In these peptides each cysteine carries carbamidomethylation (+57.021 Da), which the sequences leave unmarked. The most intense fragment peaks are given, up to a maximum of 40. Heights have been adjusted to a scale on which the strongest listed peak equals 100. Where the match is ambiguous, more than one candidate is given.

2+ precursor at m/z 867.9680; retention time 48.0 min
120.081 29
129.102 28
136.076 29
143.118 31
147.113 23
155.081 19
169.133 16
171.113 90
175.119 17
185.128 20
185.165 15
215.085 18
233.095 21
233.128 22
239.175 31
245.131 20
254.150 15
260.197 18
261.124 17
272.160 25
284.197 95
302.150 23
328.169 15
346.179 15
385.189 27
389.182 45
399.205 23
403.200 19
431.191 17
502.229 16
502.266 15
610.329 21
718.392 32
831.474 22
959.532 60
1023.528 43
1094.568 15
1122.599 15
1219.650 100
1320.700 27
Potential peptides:
1. VALMTPYQINMNVIK, 0.99
Mods: none; Formula: C78H131N19O21S2; Precursor error: +0.4 ppm; Matched intensity: 70%; Backbone bonds with an ion: 10 of 14; Protein match: Ornithine carbamoyltransferase (argI, B6EMS6); Taxon: Aliivibrio salmonicida; Measured neutral mass: 1733.921 Da; Order not fixed by the main ion series: V1-A2, N10-V13
Fragment annotation: 129.102 (y1-H2O), 136.076 (immonium Y), 143.118 (a2), 147.113 (y1), 171.113 (b2), 185.128 (internal AL), 215.085 (internal MT-H2O), 233.095 (internal MT), 233.128 (internal PY-CO), 245.131 (internal LM), 260.197 (y2), 261.124 (internal PY), 284.197 (b3), 328.169 (internal LMT-H2O), 346.179 (internal LMT), 389.182 (internal PYQ), 502.266 (internal PYQI), 610.329 (y10 2+), 718.392 (y6), 831.474 (y7), 959.532 (y8), 1122.599 (y9), 1219.650 (y10), 1320.700 (y11)

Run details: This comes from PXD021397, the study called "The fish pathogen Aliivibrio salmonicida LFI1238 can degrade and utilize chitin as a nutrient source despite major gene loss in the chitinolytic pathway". Material from Aliivibrio salmonicida LFI1238 was analysed. Cultures in minimal medium with 1% beta-chitin harvested at mid-exponential phase; supernatant, pellet and chitin-bound fractions; BugBuster lysis, TCA precipitation, short SDS-gel cleanup, in-gel trypsin digestion, C18 ZipTip; label-free LC-MS/MS on Q Exactive. Sample details: strain: LFI1238; medium: minimal medium with 1% beta-chitin as sole carbon source; time: mid-exponential phase. Proteins were subjected to digestion with trypsin. Fragmentation: HCD; instrument: Q Exactive.